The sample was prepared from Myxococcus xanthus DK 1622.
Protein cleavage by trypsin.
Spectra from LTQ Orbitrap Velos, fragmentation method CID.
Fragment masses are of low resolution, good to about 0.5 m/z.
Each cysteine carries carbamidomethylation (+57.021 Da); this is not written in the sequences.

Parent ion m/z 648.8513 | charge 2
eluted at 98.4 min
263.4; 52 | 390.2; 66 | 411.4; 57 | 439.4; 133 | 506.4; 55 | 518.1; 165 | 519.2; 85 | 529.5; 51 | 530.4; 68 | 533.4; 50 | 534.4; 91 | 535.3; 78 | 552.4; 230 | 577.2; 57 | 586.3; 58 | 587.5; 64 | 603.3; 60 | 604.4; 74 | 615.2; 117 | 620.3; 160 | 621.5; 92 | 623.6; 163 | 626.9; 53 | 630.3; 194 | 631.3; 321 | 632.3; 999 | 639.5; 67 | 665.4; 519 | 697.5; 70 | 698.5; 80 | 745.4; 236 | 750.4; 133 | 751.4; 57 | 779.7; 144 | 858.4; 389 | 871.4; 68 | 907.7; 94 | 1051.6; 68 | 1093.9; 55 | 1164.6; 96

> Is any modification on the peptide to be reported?
Negative.

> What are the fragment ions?
390.2 y3 +WAN
518.1 y4 +Q
632.3 y5 +N
745.4 y6 +L
858.4 y7 +L
439.4 b4
552.4 b5 +L
665.4 b6 +L
779.7 b7 +N
907.7 b8 +Q
1093.9 b9 +W
1164.6 b10 +A
615.2 y5-NH3
1051.6 y9-NH3
534.4 b5-H2O
411.4 a4

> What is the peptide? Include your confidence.
DLPLLLNQWAN [0.99]

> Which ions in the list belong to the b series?
b4, b5, b6, b7, b8, b9 and b10.

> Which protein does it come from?
Proline--tRNA ligase (proS, Q1CXV1), residues 133 to 143.

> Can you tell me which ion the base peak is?
The identity of the m/z 632.3 peak is y5: the last 5 residues (NQWAN), charge 1+.